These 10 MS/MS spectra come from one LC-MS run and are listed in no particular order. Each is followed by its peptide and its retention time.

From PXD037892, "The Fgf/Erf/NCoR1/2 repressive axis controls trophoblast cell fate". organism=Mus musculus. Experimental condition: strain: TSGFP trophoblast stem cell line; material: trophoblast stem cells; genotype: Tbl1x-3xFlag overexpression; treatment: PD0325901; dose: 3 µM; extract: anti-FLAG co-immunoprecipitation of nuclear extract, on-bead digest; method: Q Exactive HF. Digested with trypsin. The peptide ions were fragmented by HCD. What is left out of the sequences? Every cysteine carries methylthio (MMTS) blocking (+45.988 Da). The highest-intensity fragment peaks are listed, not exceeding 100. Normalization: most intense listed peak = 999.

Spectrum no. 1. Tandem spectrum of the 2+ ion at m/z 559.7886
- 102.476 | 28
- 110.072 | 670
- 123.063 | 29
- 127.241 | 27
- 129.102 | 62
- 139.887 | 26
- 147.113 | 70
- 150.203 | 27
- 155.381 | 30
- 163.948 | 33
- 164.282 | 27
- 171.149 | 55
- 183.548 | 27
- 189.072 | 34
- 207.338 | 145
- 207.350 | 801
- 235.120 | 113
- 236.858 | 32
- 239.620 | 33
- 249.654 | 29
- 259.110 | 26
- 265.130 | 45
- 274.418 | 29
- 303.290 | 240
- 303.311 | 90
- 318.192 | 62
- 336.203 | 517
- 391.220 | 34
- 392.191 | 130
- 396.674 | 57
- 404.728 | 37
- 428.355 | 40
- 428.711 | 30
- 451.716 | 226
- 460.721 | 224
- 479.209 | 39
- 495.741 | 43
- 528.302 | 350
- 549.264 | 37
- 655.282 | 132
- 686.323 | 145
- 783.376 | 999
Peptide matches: {"VVHPHRPCK": "confident"}
Fragment annotation: {"H immonium": 110.072, "y1-H2O": 129.102, "y1": 147.113, "a2": 171.149, "internal HP": 235.120, "b3-H2O": 318.192, "b3": 336.203, "internal PHR": 391.220, "y6²⁺": 392.191, "y7²⁺": 460.721, "y4": 549.264, "y5": 686.323, "y6": 783.376}
Recorded at 15.2 min

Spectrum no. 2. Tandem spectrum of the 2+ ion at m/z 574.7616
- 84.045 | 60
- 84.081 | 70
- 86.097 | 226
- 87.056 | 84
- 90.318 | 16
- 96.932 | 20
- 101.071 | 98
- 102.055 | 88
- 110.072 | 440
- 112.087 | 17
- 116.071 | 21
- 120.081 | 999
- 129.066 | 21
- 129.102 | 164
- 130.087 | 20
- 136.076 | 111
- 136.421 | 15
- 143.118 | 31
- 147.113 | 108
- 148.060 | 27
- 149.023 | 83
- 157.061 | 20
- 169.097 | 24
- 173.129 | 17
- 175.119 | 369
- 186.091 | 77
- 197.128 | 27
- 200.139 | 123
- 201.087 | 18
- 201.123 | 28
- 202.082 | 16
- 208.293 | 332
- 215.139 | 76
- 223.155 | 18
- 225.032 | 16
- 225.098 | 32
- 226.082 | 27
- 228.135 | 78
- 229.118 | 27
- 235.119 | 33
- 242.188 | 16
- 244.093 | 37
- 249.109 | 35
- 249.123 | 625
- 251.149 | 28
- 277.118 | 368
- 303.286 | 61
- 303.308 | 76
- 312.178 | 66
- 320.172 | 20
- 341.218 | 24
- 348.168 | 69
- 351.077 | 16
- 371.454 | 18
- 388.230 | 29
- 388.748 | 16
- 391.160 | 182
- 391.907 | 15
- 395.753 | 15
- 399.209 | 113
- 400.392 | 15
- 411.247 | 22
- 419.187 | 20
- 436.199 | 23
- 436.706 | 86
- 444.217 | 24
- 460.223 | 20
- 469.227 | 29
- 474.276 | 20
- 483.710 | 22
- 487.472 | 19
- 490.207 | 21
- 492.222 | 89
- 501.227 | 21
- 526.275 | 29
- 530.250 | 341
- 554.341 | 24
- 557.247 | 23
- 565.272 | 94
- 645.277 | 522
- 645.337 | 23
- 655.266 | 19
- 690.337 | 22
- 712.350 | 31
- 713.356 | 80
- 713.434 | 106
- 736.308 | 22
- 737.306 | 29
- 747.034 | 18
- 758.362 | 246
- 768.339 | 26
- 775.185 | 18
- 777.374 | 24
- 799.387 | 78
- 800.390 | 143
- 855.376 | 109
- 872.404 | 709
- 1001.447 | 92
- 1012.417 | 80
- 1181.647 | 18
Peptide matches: {"FENLDMSHR": "confident"}
Fragment annotation: {"E-H2O immonium": 84.045, "L/I immonium": 86.097, "N immonium": 87.056, "E immonium": 102.055, "H immonium": 110.072, "R-NH3 immonium": 112.087, "F immonium": 120.081, "y1": 175.119, "internal NL-CO": 200.139, "internal LD-CO": 201.123, "internal SH": 225.098, "internal EN-H2O": 226.082, "internal NL": 228.135, "internal LD": 229.118, "internal EN": 244.093, "a2": 249.123, "b2": 277.118, "y2": 312.178, "b3": 391.160, "y3": 399.209, "y7²⁺": 436.706, "y8-H2O²⁺": 492.222, "y8²⁺": 501.227, "y4": 530.250, "y5": 645.277, "y6": 758.362, "y7-NH3": 855.376, "y7": 872.404, "y8": 1001.447}
Recorded at 57.8 min

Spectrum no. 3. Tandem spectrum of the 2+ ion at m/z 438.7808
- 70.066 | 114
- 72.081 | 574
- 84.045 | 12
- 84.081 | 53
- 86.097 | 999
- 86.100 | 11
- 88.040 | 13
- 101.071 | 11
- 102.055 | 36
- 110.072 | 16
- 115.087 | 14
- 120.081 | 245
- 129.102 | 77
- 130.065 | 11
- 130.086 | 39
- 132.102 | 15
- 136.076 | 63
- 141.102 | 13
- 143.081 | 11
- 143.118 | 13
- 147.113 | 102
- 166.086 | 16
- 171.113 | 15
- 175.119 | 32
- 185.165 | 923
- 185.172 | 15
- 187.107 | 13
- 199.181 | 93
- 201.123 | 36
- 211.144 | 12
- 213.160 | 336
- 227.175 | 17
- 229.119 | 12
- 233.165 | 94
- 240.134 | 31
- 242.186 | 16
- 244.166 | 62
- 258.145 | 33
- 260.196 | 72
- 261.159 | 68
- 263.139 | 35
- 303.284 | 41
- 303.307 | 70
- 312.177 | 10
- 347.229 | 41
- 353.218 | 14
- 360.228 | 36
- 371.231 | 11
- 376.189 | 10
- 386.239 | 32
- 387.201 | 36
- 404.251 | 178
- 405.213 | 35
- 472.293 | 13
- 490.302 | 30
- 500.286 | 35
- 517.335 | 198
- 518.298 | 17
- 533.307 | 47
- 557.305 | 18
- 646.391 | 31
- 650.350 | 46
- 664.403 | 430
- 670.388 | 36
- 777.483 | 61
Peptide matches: {"VLFLGSLK": "confident"}
Fragment annotation: {"V immonium": 72.081, "K-NH3 immonium": 84.081, "L/I immonium": 86.097, "F immonium": 120.081, "y1-H2O": 129.102, "y1-NH3": 130.086, "internal LG-CO": 143.118, "y1": 147.113, "internal LG": 171.113, "a2": 185.165, "internal SL": 201.123, "b2": 213.160, "internal LF-CO": 233.165, "internal LGS-H2O": 240.134, "y2-H2O": 242.186, "internal LGS": 258.145, "y2": 260.196, "internal LF": 261.159, "y3": 347.229, "b3": 360.228, "internal LGSL": 371.231, "y4-H2O": 386.239, "y4": 404.251, "internal FLGS": 405.213, "y5": 517.335, "y6-H2O": 646.391, "y6": 664.403, "y7": 777.483}
Recorded at 118.9 min

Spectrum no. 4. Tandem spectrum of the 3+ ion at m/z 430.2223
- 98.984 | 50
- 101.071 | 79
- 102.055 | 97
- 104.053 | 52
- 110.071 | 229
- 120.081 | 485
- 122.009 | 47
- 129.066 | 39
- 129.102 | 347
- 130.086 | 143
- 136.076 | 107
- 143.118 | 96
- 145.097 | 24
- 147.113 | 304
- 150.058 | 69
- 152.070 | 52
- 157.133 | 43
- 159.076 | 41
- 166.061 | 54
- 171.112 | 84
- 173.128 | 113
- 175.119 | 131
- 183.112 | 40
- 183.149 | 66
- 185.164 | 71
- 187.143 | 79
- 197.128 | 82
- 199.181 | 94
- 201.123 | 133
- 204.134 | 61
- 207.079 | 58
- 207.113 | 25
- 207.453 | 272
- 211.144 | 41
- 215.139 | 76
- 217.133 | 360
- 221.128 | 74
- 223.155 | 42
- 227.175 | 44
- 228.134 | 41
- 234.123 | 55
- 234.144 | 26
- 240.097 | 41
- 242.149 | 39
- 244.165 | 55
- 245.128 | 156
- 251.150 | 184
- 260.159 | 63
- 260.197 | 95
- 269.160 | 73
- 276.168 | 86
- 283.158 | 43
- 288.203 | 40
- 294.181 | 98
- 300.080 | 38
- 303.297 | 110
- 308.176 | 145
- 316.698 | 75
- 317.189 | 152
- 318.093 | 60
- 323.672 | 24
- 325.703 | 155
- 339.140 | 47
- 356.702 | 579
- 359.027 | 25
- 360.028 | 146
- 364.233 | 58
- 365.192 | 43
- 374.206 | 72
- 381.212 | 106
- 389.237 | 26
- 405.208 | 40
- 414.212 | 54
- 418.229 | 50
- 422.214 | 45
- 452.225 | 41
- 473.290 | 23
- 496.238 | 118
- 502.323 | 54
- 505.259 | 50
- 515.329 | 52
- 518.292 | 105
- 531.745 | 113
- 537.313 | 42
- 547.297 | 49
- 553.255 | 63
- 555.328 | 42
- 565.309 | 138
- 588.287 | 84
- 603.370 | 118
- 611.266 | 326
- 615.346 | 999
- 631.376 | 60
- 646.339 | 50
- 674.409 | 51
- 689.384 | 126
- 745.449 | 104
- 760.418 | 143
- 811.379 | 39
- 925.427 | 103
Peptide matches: {"ILHNSLDDSFK": "confident"}
Fragment annotation: {"H immonium": 110.071, "F immonium": 120.081, "y1-H2O": 129.102, "y1-NH3": 130.086, "y1": 147.113, "a2": 199.181, "b2": 227.175, "y2-H2O": 276.168, "b5²⁺": 283.158, "y2": 294.181, "internal DDS-H2O": 300.080, "internal DDS": 318.093, "internal HNS": 339.140, "b3": 364.233, "internal LHN": 365.192, "y3": 381.212, "internal LHNS": 452.225, "y4": 496.238, "y9²⁺": 531.745, "a5": 537.313, "b5-H2O": 547.297, "b5": 565.309, "y10²⁺": 588.287, "y5": 611.266, "y7": 811.379, "y8": 925.427}
Recorded at 68.8 min

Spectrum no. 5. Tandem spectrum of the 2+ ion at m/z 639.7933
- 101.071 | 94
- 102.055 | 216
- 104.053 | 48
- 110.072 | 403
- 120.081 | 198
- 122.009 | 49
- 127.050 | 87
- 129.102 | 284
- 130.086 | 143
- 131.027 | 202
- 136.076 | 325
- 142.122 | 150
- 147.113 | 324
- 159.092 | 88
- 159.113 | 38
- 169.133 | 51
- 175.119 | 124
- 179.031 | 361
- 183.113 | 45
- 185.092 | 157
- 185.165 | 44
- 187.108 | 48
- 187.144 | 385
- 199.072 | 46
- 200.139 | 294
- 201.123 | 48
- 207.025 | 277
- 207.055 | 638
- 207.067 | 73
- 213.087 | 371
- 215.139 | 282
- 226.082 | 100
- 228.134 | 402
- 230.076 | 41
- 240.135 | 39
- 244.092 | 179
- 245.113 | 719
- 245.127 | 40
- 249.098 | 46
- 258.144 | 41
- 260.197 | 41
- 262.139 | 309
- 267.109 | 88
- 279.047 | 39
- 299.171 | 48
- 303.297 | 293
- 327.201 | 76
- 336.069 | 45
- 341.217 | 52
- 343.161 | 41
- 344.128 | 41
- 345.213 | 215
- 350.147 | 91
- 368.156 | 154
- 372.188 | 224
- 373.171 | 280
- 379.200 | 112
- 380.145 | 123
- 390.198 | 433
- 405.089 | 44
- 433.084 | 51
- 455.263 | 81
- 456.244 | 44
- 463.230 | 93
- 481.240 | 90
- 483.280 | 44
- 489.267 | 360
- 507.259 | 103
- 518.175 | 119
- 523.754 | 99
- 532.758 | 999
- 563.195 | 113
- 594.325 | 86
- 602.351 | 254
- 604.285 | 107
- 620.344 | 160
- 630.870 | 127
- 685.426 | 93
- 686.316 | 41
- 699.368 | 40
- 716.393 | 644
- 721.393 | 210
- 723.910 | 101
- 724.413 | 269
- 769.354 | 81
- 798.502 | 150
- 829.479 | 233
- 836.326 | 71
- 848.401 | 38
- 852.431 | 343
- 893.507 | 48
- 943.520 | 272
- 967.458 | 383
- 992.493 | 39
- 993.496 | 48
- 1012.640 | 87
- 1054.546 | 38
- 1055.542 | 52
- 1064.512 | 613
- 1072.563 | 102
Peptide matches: {"GCENLNLVQDK": "confident"}
Fragment annotation: {"Q immonium": 101.071, "E immonium": 102.055, "y1-H2O": 129.102, "y1-NH3": 130.086, "y1": 147.113, "a2": 179.031, "b2": 207.025, "y2-NH3": 245.113, "y2": 262.139, "internal NLV": 327.201, "b3": 336.069, "internal LNL": 341.217, "internal VQD": 343.161, "y3-H2O": 372.188, "y3-NH3": 373.171, "y3": 390.198, "b4-NH3": 433.084, "internal NLNL": 455.263, "internal LVQD": 456.244, "y4": 489.267, "b5": 563.195, "y5": 602.351, "y6-NH3": 699.368, "y6": 716.393, "y7": 829.479, "y8": 943.520, "y9-H2O": 1054.546, "y9-NH3": 1055.542, "y9": 1072.563}
Probable second peptide in the scan: ITPDMTLQTMK (2+, m/z 639.83): b2 215.139, y3 379.200, y4 507.259, y5 620.344, y6 721.393, y7 852.431, y8 967.458, y9 1064.512
Recorded at 96.6 min

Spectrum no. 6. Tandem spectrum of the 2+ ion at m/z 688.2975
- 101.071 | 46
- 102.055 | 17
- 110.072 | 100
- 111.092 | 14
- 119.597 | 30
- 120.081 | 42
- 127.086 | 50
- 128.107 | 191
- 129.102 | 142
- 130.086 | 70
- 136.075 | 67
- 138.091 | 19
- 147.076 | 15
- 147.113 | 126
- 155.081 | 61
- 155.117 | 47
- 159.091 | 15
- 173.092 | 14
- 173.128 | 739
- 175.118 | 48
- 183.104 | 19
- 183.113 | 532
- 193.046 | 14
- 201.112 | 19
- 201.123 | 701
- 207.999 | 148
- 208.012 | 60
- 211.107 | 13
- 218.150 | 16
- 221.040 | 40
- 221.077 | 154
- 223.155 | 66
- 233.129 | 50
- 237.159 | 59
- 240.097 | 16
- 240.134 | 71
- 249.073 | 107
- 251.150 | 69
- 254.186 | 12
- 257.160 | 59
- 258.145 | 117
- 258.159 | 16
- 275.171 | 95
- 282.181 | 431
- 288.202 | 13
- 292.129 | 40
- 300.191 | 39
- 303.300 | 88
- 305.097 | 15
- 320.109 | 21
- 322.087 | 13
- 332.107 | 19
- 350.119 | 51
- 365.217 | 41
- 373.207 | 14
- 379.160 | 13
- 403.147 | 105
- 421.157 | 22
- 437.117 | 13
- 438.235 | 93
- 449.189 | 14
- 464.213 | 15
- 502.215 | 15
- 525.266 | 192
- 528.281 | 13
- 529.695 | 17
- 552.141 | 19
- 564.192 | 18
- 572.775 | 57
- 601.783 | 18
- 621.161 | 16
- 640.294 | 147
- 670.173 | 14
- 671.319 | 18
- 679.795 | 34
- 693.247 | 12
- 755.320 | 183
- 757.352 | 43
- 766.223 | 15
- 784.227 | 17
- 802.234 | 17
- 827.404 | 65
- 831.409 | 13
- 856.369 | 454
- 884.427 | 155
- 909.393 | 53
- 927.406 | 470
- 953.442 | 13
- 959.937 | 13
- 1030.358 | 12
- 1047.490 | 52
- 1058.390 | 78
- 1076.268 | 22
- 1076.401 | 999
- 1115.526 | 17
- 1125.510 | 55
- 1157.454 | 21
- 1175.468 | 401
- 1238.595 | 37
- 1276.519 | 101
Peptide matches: {"VTVCATDDSYQK": "confident"}
Fragment annotation: {"Q immonium": 101.071, "y1-H2O": 129.102, "y1-NH3": 130.086, "Y immonium": 136.075, "y1": 147.113, "internal AT-H2O": 155.081, "internal AT": 173.092, "a2": 173.128, "b2-H2O": 183.113, "internal CA-CO": 193.046, "b2": 201.123, "internal CA": 221.040, "internal VC-CO": 221.077, "internal VC": 249.073, "y2-H2O": 257.160, "y2-NH3": 258.145, "y2": 275.171, "b3-H2O": 282.181, "internal YQ": 292.129, "b3": 300.191, "internal VCA": 320.109, "internal CAT": 322.087, "internal TDD": 332.107, "internal TVC": 350.119, "internal SYQ": 379.160, "internal ATDD": 403.147, "internal TVCA": 421.157, "internal CATD": 437.117, "y3": 438.235, "b4": 449.189, "b5-H2O": 502.215, "y4": 525.266, "y9-H2O²⁺": 529.695, "y5": 640.294, "y6": 755.320, "y7": 856.369, "y8-H2O": 909.393, "y8": 927.406, "y9-H2O": 1058.390, "y9": 1076.401, "y10-H2O": 1157.454, "y10": 1175.468, "y11": 1276.519}
Recorded at 75.0 min

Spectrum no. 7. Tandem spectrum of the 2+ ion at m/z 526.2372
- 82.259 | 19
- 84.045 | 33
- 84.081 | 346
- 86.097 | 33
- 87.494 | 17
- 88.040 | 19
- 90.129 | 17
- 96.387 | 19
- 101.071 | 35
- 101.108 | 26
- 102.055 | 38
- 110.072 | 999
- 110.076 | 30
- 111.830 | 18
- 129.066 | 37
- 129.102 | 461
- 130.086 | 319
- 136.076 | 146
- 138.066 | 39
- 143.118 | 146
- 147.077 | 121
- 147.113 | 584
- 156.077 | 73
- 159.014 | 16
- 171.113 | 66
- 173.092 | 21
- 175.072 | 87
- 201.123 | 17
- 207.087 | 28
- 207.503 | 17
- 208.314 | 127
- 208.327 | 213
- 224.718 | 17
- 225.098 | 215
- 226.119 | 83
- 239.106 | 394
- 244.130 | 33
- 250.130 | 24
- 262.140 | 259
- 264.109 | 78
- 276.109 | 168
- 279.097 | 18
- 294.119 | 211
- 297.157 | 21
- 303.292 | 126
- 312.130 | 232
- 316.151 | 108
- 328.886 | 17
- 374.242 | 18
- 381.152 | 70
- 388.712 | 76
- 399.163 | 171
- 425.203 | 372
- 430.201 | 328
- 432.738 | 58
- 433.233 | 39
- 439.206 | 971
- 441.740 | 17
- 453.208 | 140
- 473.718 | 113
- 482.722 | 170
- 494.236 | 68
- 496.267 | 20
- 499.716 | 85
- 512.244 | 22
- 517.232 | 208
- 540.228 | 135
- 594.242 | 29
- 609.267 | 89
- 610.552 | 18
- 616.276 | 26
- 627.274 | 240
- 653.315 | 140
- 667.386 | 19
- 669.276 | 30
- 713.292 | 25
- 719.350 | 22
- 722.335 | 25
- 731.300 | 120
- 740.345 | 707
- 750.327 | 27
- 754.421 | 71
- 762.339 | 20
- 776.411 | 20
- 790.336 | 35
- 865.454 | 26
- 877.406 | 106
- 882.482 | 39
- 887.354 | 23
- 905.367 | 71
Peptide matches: {"SSHSLDYDK": "confident"}
Fragment annotation: {"K-NH3 immonium": 84.081, "L/I immonium": 86.097, "D immonium": 88.040, "K immonium": 101.108, "H immonium": 110.072, "y1-H2O": 129.102, "y1-NH3": 130.086, "Y immonium": 136.076, "a2": 147.077, "y1": 147.113, "b2": 175.072, "internal SL": 201.123, "internal SH-H2O": 207.087, "internal SH": 225.098, "y2-H2O": 244.130, "y2": 262.140, "internal DY": 279.097, "b3-H2O": 294.119, "b3": 312.130, "internal SLD": 316.151, "b4-H2O": 381.152, "b4": 399.163, "y3": 425.203, "y7-H2O²⁺": 430.201, "y7²⁺": 439.206, "internal HSLD": 453.208, "y8-H2O²⁺": 473.718, "y8²⁺": 482.722, "b5-H2O": 494.236, "b5": 512.244, "parent-H2O²⁺": 517.232, "y4": 540.228, "b6-H2O": 609.267, "b6": 627.274, "y5": 653.315, "y6-H2O": 722.335, "y6": 740.345, "a7": 762.339, "b7": 790.336, "y7": 877.406, "b8-H2O": 887.354, "b8": 905.367}
Probable second peptide in the scan: AVQSGHVNLK (2+, m/z 526.80): b2 171.113, y3 374.242, y6 667.386, y7 754.421, y8 882.482
Recorded at 23.2 min

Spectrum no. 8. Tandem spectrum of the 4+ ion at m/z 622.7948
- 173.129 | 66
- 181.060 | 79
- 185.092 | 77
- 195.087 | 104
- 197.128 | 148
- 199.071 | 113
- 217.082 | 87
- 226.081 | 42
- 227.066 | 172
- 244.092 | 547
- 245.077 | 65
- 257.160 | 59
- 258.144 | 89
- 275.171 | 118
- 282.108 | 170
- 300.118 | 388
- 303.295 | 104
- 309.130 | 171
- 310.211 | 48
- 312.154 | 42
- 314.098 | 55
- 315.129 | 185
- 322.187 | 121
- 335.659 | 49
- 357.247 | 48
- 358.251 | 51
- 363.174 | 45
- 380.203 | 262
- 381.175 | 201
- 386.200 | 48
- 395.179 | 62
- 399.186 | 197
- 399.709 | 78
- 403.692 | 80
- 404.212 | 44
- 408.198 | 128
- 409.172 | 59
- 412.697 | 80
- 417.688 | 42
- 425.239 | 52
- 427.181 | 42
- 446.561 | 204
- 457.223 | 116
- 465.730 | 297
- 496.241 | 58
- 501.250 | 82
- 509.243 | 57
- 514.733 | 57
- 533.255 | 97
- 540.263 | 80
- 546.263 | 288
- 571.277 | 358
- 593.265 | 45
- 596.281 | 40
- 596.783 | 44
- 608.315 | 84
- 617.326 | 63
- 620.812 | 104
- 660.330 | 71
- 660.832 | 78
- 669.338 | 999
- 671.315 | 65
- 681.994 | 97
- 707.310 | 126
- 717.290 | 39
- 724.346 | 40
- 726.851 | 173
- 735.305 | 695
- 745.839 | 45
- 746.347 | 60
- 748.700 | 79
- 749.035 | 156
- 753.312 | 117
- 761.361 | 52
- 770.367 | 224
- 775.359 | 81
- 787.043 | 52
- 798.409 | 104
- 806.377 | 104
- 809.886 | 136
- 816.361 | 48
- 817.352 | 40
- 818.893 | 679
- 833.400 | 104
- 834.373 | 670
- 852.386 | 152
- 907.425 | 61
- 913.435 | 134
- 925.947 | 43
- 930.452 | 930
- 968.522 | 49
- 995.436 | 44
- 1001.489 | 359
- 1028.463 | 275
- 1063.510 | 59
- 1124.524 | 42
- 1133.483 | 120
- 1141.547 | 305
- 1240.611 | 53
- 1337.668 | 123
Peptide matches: {"EDSIGHNVPSDPVLDDKHEEQK": "confident"}
Fragment annotation: {"internal PS": 185.092, "internal GH": 195.087, "internal VP": 197.128, "a2": 217.082, "b2-H2O": 227.066, "b2": 245.077, "y2-H2O": 257.160, "y2-NH3": 258.144, "y2": 275.171, "internal PSD-H2O": 282.108, "internal PSD": 300.118, "internal GHN": 309.130, "internal PVL": 310.211, "internal DPV": 312.154, "b3-H2O": 314.098, "y5²⁺": 335.659, "y3-H2O": 386.200, "internal VPSD": 399.186, "y6²⁺": 399.709, "y3": 404.212, "internal GHNV": 408.198, "b8-H2O²⁺": 417.688, "internal DPVL": 425.239, "b4-H2O": 427.181, "y11³⁺": 446.561, "y7²⁺": 457.223, "internal PSDPV": 496.241, "y8²⁺": 514.733, "y4": 533.255, "internal PVLDD": 540.263, "y14³⁺": 546.263, "y9²⁺": 571.277, "y10²⁺": 620.812, "y11-H2O²⁺": 660.330, "y11-H2O²⁺ 13C": 660.832, "y11²⁺": 669.338, "y18³⁺": 681.994, "y12²⁺": 726.851, "b7-H2O": 735.305, "y20³⁺": 748.700, "y20³⁺ 13C": 749.035, "b7": 753.312, "y13-H2O²⁺": 761.361, "y13²⁺": 770.367, "y21³⁺": 787.043, "y6": 798.409, "y14-H2O²⁺": 809.886, "y14²⁺": 818.893, "b8-H2O": 834.373, "b8": 852.386, "y7": 913.435, "y8": 1028.463, "y9-NH3": 1124.524, "b11-H2O": 1133.483, "y9": 1141.547, "y10": 1240.611, "y11": 1337.668}
Recorded at 62.9 min

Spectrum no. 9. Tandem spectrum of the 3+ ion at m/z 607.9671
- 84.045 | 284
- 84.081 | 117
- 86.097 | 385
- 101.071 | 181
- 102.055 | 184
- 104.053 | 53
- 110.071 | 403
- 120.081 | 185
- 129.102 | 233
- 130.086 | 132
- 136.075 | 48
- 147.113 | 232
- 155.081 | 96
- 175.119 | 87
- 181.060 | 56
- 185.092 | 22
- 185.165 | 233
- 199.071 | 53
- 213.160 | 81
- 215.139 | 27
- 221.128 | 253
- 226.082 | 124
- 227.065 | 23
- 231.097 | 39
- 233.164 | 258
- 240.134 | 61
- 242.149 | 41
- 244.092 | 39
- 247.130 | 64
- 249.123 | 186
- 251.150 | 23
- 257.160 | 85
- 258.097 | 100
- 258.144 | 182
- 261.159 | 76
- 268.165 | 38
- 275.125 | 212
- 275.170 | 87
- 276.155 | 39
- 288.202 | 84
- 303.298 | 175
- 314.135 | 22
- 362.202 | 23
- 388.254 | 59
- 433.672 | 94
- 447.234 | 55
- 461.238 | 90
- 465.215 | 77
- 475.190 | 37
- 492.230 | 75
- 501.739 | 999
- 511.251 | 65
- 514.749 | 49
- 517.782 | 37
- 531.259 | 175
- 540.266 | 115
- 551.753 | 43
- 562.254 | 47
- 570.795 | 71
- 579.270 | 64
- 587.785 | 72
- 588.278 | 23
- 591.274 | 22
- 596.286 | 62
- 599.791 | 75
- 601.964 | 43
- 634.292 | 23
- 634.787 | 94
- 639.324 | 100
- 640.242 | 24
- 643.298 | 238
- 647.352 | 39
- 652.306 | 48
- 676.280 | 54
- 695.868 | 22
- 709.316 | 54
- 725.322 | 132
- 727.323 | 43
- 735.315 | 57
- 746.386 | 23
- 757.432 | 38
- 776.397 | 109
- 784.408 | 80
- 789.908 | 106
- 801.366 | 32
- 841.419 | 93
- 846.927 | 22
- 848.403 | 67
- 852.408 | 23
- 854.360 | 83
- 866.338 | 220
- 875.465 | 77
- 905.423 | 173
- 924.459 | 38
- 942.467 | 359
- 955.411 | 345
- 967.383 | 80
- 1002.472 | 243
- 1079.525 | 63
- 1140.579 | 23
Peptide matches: {"ENSTLHHQVEQMLQK": "confident"}
Fragment annotation: {"E-H2O immonium": 84.045, "K-NH3 immonium": 84.081, "L/I immonium": 86.097, "Q immonium": 101.071, "a1": 102.055, "M immonium": 104.053, "H immonium": 110.071, "y1-H2O": 129.102, "y1-NH3": 130.086, "y1": 147.113, "b2-H2O": 226.082, "b2-NH3": 227.065, "b2": 244.092, "y2-H2O": 257.160, "y2-NH3": 258.144, "y2": 275.170, "y3": 388.254, "b8-H2O²⁺": 465.215, "b9-H2O²⁺": 514.749, "y9²⁺": 570.795, "b10-H2O²⁺": 579.270, "b10²⁺": 588.278, "parent-H2O³⁺": 601.964, "y10²⁺": 639.324, "b11-H2O²⁺": 643.298, "y5": 647.352, "b11²⁺": 652.306, "y11²⁺": 695.868, "b12-NH3²⁺": 709.316, "y12²⁺": 746.386, "y6": 776.397, "y13²⁺": 789.908, "b7-H2O": 801.366, "y14²⁺": 846.927, "y7": 875.465, "y9": 1140.579}
Recorded at 70.6 min

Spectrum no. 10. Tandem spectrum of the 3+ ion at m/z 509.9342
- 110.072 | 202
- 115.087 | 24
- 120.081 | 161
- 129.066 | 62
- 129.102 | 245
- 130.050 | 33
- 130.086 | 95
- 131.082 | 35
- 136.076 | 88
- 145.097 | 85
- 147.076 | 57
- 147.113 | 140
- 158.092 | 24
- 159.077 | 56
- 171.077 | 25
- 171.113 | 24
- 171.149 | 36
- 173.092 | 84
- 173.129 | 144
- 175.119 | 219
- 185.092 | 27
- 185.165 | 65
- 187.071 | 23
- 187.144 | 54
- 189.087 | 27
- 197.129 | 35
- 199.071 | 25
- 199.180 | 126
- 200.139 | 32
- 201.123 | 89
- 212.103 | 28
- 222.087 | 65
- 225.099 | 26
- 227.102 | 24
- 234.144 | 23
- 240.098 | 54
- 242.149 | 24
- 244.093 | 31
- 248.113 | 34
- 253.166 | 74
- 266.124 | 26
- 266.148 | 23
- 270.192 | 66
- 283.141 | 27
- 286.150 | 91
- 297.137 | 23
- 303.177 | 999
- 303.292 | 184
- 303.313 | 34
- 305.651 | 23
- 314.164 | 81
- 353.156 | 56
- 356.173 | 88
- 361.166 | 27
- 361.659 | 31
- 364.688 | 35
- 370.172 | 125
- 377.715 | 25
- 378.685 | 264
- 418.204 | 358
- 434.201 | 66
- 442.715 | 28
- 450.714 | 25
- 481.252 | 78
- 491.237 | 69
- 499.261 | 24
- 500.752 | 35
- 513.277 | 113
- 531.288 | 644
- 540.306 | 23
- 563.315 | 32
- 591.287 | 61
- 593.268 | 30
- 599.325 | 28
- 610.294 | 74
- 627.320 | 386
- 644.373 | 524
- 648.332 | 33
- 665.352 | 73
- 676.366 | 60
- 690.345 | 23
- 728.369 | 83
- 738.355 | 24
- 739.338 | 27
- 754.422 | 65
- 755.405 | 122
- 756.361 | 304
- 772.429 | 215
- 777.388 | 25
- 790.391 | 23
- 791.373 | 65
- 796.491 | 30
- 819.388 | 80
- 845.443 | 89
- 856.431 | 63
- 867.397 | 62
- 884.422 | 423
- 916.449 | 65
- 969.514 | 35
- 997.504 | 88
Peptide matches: {"LRENNEQLLDQR": "confident"}
Fragment annotation: {"y1-NH3": 158.092, "y1": 175.119, "internal QL": 242.149, "internal EN": 244.093, "b2-NH3": 253.166, "y4²⁺": 266.148, "b2": 270.192, "y2-NH3": 286.150, "y2": 303.177, "b5-NH3²⁺": 305.651, "b5²⁺": 314.164, "b6-NH3²⁺": 370.172, "y6-H2O²⁺": 377.715, "b6²⁺": 378.685, "y3": 418.204, "b7-NH3²⁺": 434.201, "b7²⁺": 442.715, "b8²⁺": 499.261, "b4": 513.277, "y4": 531.288, "a5": 599.325, "b5-NH3": 610.294, "b5": 627.320, "y5": 644.373, "a6": 728.369, "b6-H2O": 738.355, "b6-NH3": 739.338, "y6-H2O": 754.422, "y6-NH3": 755.405, "b6": 756.361, "y6": 772.429, "a7": 856.431, "b7-NH3": 867.397, "b7": 884.422, "a8": 969.514, "b8": 997.504}
Recorded at 53.5 min